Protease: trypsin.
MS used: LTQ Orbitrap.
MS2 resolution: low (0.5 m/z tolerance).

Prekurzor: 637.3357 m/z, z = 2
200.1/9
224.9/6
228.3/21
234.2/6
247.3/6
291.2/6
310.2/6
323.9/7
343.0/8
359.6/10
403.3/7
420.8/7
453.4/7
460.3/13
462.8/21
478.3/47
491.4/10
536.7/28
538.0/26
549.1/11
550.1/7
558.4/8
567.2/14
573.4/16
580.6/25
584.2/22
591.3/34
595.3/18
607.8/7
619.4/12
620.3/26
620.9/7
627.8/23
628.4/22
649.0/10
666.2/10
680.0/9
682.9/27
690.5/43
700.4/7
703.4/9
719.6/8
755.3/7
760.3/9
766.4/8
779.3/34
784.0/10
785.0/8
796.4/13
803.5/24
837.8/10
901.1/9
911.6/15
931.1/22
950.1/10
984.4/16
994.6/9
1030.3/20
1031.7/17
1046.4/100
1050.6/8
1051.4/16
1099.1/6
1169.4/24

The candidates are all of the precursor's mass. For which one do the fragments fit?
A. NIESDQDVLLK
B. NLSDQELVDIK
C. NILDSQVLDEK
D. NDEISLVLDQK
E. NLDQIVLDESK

Best fit: E
Matched b and y ions stand at 4 for A, 4 for B, 3 for C, 2 for D and 14 for E.

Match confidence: 99%
Fragment assignments:
200.1	a2
228.3	b2
234.2	y2
343.0	b3
453.4	b4-H2O
478.3	y4
573.4	y5-H2O
580.6	y10²⁺
584.2	b5
591.3	y5
628.4	prec-H2O²⁺
690.5	y6
779.3	b7-NH3
796.4	b7
803.5	y7
911.6	b8
1046.4	y9